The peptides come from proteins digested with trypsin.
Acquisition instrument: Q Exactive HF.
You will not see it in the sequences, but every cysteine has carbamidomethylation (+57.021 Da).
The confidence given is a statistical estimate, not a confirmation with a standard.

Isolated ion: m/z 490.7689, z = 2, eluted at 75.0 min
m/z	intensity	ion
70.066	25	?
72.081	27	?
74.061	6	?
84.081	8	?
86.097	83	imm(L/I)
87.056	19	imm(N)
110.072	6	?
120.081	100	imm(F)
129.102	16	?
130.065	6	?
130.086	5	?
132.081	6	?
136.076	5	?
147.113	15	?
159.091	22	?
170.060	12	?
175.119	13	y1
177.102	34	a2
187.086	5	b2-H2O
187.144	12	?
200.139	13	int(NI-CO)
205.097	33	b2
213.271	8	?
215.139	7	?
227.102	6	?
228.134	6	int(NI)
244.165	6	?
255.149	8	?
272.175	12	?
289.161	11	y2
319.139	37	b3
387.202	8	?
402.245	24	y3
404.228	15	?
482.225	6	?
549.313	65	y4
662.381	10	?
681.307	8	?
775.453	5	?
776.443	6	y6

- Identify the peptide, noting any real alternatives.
  FGNIFINR (near certain, 99%)

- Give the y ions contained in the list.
  y1, y2, y3, y4 and y6.